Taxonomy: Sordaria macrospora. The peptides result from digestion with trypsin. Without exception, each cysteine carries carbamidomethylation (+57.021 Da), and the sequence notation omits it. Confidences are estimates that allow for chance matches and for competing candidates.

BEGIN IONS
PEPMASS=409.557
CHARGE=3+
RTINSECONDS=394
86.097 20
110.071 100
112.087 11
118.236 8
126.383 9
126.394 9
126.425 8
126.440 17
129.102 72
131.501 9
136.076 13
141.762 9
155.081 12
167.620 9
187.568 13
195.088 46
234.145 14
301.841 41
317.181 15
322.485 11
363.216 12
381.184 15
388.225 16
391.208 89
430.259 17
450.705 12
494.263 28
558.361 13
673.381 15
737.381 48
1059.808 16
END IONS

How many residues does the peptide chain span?
It has 11 residues.

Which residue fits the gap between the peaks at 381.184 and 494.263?
The separation is 113.079, consistent with leucine or isoleucine (L/I) at residue mass 113.084.

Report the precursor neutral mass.
The calculation (m/z − 1.00728) × 3 returns 1225.649 Da.

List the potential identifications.
HGPVVDKLM(ox)SK
Chance of being right: 99%

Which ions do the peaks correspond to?
y2	234.145
y3	381.184
y4	494.263
y6	737.381
b2	195.088
b4	391.208
y1-H2O	129.102
y3-CH4SO	317.181
y5-CH4SO	558.361
a4	363.216
prec-CH4SO+++	388.225
int GP	155.081
L/I immonium	86.097
H immonium	110.071